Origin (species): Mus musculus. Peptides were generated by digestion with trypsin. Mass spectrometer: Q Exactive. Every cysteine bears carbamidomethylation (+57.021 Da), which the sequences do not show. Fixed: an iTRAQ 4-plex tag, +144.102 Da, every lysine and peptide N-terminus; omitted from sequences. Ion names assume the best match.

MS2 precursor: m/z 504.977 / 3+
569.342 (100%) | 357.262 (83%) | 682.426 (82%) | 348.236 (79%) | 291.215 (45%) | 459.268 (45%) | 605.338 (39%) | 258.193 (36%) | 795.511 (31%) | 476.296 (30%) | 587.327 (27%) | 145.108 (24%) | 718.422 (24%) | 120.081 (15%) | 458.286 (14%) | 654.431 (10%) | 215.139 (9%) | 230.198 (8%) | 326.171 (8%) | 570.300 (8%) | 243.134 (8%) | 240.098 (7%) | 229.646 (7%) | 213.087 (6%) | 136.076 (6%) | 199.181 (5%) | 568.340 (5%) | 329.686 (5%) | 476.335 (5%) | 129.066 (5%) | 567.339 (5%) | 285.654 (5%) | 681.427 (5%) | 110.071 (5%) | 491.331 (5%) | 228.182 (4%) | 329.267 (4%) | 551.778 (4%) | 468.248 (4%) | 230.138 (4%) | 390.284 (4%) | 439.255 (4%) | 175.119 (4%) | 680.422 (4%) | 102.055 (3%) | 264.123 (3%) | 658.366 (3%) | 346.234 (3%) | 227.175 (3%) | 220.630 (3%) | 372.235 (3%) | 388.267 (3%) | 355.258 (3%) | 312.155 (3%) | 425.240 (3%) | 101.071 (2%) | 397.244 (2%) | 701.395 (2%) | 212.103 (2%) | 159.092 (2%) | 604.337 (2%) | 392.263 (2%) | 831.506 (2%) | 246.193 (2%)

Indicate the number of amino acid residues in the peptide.
Its length is 11 residues.

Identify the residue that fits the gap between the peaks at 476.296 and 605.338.
The step is 129.042; glutamate (E) has residue mass 129.043 and matches it.

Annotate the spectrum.
y1	291.215
y2	348.236
y3	476.296
y4	605.338
y5	718.422
y6	831.506
b1	258.193
b2	357.262
b4	569.342
b5	682.426
b6	795.511
y3-H2O	458.286
y3-NH3	459.268
y3-NH3++	230.138
y4-H2O	587.327
y5-NH3	701.395
a1	230.198
a2	329.267
a5	654.431
internal IL-CO	199.181
internal PD	213.087
internal LE-CO	215.139
internal IL	227.175
internal LE	243.134
internal VPD	312.155
internal PDI	326.171
internal VPDI	425.240
internal PDIL	439.255
imm(Q)	101.071
imm(E)	102.055
whole tag	145.108

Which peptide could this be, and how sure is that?
IVPDILLEQGK
How sure: 99%

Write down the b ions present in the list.
b1, b2, b4, b5 and b6.

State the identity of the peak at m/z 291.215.
The ion observed at m/z 291.215 is y1. It represents the last residue (K), charge 1+.

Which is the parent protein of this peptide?
Citrate synthase (Csl, Q80X68), residues 383 to 393.

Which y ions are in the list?
y1, y2, y3, y4, y5 and y6.